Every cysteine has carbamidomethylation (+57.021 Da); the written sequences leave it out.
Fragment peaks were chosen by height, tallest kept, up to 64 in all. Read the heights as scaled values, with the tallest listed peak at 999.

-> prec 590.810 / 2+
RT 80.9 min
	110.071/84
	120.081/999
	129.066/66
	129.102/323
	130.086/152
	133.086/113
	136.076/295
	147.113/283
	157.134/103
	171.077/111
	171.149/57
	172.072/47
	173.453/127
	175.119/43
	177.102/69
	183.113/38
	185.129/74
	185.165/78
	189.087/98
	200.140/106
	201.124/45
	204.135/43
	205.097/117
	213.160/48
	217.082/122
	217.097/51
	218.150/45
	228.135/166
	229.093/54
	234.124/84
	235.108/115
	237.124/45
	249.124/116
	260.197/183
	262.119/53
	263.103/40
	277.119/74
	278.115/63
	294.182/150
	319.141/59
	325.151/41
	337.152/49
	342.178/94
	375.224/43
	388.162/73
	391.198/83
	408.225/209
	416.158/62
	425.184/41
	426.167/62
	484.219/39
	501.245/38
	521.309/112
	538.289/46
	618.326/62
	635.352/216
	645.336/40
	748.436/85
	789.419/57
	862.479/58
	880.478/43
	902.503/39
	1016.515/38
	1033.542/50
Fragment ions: y1 +K (147.113), y2 +F (294.182), y3 +N (408.225), y4 +L (521.309), y5 +N (635.352), y6 +I (748.436), y7 +N (862.479), y9 +GN (1033.542), b2 +FG (205.097), b3 +N (319.141), y1-H2O (129.102), y1-NH3 (130.086), y3-NH3 (391.198), y5-NH3 (618.326), b4-NH3 (416.158), a2 (177.102), internal-GN (172.072), internal-NI-CO (200.140), internal-NI (228.135), internal-NN (229.093), internal-NF-CO (234.124), internal-NF (262.119), internal-NNI (342.178), immonium F (120.081)
Interpretation: FGNNINLNFK, almost certain
Modifications: none
Theoretical neutral mass: 1179.6037 Da
Cleavages seen: 9 of 9
Protein match: Phospholipase, patatin family (HMPREF0397_1968, D5RFI3)
Species: Fusobacterium nucleatum
Observed mass: 1179.605 Da
Order not fixed by the main ion series: none

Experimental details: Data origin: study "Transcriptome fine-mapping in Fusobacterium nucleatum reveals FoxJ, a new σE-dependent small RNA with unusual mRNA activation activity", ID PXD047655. The analysed material came from Fusobacterium nucleatum subsp. nucleatum ATCC 23726. Sample conditions: strain: ATCC 23726; material: cells; genome: NZ_CP028109.1. Peptides were generated by digestion with trypsin. Fragment spectra were generated by HCD and measured on Orbitrap Fusion.